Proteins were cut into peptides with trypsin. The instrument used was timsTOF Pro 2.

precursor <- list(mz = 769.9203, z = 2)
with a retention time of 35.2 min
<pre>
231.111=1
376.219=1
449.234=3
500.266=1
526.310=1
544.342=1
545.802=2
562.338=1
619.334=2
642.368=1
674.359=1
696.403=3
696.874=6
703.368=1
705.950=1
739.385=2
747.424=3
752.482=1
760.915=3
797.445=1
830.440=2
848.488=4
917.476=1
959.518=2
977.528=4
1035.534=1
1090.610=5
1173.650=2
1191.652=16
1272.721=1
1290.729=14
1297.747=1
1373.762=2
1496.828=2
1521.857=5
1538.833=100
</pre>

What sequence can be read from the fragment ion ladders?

The precursor appears at m/z 769.9203 with charge 2+; its neutral mass is 1537.826 Da.

y fragments, read from the C-terminus, starting with one water and one proton (19.018):
y? 376.219: +357.201 = a stretch that the mass alone does not identify
y? 619.334: +243.115 = a gap that may be D + K, or G + W, or R + S (this step gives no order)
y? 747.424: +128.090 = K
y? 848.488: +101.064 = T
y? 977.528: +129.040 = E
y? 1090.610: +113.082 = L/I
y? 1191.652: +101.042 = T
y? 1290.729: +99.077 = V
MH+ exceeds the last y ion by 248.10, corresponding to a gap that may be F + T (this step gives no order)

b ions read from the N-terminal end; the starting point is a proton (1.007):
b? 449.234: +448.227 = a stretch that the mass alone does not identify
b? 1035.534: +586.300 = a stretch that the mass alone does not identify

Between the cleavages of b 1035.534 and y 619.334, by the precursor mass: 115.03 = D
Between the cleavages of b 1035.534 and y 376.219, by the precursor mass: 128.09 = K

What the steps support is {248.10}VTLETKDK{357.201}; they leave the rest open. L is written for L/I.

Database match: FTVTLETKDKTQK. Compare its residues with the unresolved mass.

248.10 Da is FT, whose residues add up to 248.116.
357.201 Da is TQK, whose residues add up to 357.201.
Peptide mass: 1537.835 Da (calculated).

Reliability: almost certain
Peak annotations:
| m/z | ion |
|---|---|
| 376.219 | y3 |
| 619.334 | y5 |
| 747.424 | y6 |
| 848.488 | y7 |
| 977.528 | y8 |
| 1090.610 | y9 |
| 545.802 | y9 2+ |
| 1191.652 | y10 |
| 1290.729 | y11 |
| 696.403 | y12 2+ |
| 449.234 | b4 |
| 1035.534 | b9 |
| 696.874 | b12 2+ |
| 959.518 | y8-H2O |
| 1173.650 | y10-H2O |
| 1272.721 | y11-H2O |
| 1373.762 | y12-H2O |
| 231.111 | b2-H2O |
| 760.915 | prec-H2O 2+ |
| 1538.833 | prec |